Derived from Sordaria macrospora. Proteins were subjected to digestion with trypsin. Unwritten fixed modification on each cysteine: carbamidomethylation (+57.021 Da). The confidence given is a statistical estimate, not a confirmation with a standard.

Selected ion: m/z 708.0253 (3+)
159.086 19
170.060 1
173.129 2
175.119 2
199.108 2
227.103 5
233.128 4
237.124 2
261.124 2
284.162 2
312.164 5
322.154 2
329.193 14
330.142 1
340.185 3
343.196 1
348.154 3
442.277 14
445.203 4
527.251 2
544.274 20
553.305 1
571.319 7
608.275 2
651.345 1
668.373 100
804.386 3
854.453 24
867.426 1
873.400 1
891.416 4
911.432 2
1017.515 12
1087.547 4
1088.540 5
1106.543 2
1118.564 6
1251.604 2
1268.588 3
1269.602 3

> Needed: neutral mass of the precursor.
The m/z less the proton mass (1.00728), all multiplied by 3, is 2121.054 Da.

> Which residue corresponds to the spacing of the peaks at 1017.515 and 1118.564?
Gap: 101.049 | Match: threonine (T) | Residue mass: 101.048

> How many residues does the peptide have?
Number of residues: 18.

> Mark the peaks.
175.12 (y(1) +R) | 329.19 (y(3) +PG) | 442.28 (y(4) +I) | 571.32 (y(5) +E) | 668.37 (y(6) +P) | 854.45 (y(7) +W) | 1017.52 (y(8) +Y) | 1118.56 (y(9) +T) | 445.20 (b(4)) | 544.27 (b(5) +V) | 804.39 (b(7) +PY) | 891.42 (b(8) +S) | 553.31 (y(5)-H2O) | 651.35 (y(6)-NH3) | 312.16 (b(3)-H2O) | 527.25 (b(5)-NH3) | 1087.55 (b(10)-H2O) | 199.11 (int. PE-CO) | 227.10 (int. PE) | 233.13 (int. PY-CO) | 261.12 (int. PY) | 330.14 (int. PYS-H2O) | 340.19 (int. PEI) | 343.20 (int. KDV) | 348.15 (int. PYS)

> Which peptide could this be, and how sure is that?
{"SNKDVPYSLTYWPEIPGR": "99%"}

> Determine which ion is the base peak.
What appears at m/z 668.373 is y(6), namely the last 6 residues (PEIPGR), charge 1+.